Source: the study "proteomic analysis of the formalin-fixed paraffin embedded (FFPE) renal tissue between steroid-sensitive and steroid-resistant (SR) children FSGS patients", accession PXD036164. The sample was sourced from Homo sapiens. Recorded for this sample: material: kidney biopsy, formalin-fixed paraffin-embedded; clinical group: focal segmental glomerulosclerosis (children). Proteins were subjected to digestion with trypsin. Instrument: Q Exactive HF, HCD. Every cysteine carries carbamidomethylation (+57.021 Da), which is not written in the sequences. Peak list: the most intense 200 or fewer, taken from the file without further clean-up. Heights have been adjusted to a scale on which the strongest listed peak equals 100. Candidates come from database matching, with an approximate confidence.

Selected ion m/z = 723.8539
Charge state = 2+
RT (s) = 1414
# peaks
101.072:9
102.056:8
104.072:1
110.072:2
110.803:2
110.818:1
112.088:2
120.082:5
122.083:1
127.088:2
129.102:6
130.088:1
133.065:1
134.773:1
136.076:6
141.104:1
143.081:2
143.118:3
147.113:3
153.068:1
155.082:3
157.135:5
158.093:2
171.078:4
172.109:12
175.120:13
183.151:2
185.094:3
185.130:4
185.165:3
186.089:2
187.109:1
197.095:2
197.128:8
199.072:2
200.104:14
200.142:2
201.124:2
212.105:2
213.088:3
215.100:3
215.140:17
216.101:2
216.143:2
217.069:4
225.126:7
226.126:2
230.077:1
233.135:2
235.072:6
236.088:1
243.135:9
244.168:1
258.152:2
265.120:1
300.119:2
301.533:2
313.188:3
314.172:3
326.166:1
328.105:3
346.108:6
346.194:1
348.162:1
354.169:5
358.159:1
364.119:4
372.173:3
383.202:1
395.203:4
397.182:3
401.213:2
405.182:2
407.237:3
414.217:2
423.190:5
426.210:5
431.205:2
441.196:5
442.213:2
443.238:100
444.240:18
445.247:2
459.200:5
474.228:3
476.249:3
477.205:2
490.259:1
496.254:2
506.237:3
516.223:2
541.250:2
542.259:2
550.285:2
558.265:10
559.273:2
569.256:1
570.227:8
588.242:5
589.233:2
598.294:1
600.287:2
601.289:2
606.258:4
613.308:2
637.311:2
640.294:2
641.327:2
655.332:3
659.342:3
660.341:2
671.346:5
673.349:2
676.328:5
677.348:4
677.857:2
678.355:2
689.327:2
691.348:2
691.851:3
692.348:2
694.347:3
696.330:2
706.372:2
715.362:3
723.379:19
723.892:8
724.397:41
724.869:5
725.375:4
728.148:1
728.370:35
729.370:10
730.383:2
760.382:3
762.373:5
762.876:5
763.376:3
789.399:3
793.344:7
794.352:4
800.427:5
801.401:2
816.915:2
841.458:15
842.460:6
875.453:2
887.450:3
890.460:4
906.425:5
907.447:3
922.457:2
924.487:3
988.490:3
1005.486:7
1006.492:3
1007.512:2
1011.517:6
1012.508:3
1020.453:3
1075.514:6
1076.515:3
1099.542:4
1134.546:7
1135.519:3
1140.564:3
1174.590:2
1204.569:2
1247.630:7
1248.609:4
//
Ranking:
* ELESM[Oxidation]IGIDPGNR | 0.99
Modifications: oxidation on M5
Formula: C59H99N17O23S
Precursor mass error: +7.7 ppm
Matched intensity: 43%
Fragment ions:
102.06	a1+
112.09	imm(R-NH3)
127.09	internal PG-CO
155.08	internal PG
158.09	y1-NH3+
175.12	y1+
185.09	internal DP-CO
213.09	internal DP
215.14	a2+
216.14	a2+ M+1
225.13	b2-H2O+
243.14	b2+
346.11	internal ESM[Oxidation]-H2O
348.16	internal SM[Oxidation]I
354.17	b3-H2O+
364.12	internal ESM[Oxidation]
372.17	b3+
405.18	internal SM[Oxidation]IG
426.21	y4-NH3+
441.20	b4-H2O+
443.24	y4+
444.24	y4+ M+1
445.25	y4+ M+2
477.21	internal LESM[Oxidation]
558.27	y5+
559.27	y5+ M+1
588.24	b5-H2O+
655.33	b6-CH4SO+
671.35	y6+
691.85	p-CH4SO++
692.35	p-CH4SO++ M+1
728.37	y7+
729.37	y7+ M+1
841.46	y8+
842.46	y8+ M+1
924.49	y9-CH4SO+
988.49	y9+
1075.51	y10+
1076.52	y10+ M+1
1140.56	y11-CH4SO+
1204.57	y11+